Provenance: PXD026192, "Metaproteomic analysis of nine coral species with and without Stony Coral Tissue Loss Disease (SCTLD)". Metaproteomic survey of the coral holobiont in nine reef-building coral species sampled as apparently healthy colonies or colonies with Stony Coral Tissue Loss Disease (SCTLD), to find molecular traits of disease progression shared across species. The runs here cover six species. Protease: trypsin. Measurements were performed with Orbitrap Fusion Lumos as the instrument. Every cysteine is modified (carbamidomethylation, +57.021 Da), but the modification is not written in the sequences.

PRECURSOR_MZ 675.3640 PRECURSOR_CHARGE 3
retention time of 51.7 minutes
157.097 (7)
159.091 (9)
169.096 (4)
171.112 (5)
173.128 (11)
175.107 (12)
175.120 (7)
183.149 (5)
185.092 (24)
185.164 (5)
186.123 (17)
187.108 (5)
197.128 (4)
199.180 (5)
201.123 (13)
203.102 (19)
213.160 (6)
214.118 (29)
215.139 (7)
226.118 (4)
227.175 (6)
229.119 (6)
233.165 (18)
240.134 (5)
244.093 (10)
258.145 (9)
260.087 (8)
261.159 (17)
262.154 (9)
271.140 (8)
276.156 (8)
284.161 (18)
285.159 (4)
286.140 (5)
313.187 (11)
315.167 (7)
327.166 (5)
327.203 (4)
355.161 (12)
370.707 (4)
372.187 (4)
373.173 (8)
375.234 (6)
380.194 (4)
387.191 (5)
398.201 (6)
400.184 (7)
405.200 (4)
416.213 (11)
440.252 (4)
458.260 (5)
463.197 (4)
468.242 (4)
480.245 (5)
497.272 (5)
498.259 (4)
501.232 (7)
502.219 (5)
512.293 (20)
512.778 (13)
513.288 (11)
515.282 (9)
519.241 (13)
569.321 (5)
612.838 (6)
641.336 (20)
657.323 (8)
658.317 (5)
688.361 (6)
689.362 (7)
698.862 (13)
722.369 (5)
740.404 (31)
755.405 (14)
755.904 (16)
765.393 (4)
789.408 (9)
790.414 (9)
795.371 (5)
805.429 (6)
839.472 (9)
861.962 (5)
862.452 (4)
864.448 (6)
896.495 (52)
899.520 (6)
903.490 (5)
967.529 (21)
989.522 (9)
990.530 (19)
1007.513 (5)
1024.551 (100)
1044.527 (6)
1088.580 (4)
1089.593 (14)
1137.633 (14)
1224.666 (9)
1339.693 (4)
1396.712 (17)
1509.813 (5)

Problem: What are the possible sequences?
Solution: TTVNVLGDSIGAGVVEHLSR [0.99]

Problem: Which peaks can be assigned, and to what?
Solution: 157.097 -> int(GV), 171.112 -> int(LG), 173.128 -> int(TV-CO), 175.107 -> a2, 175.120 -> y1, 185.092 -> b2-H2O, 185.164 -> int(VL-CO), 186.123 -> int(VN-CO), 201.123 -> int(TV), 203.102 -> b2, 213.160 -> int(VL), 214.118 -> int(VN), 229.119 -> int(VE), 240.134 -> int(SIG-H2O), 258.145 -> int(SIG), 260.087 -> int(GDS), 284.161 -> b3-H2O, 286.140 -> int(LGD), 313.187 -> int(VNV), 315.167 -> int(TVN), 327.203 -> int(NVL), 370.707 -> y6 2+, 373.173 -> int(LGDS), 375.234 -> y3, 380.194 -> int(EHL), 398.201 -> b4-H2O, 416.213 -> b4, 497.272 -> b5-H2O, 498.259 -> b5-NH3, 512.293 -> y4, 512.778 -> y10 2+, 515.282 -> b5, 569.321 -> y11 2+, 612.838 -> y12 2+, 641.336 -> y5, 698.862 -> y14 2+, 740.404 -> y6, 755.405 -> y15 2+, 755.904 -> y15 2+ isotope, 839.472 -> y7, 861.962 -> y17 2+, 896.495 -> y8, 967.529 -> y9, 1024.551 -> y10, 1137.633 -> y11, 1224.666 -> y12, 1339.693 -> y13, 1396.712 -> y14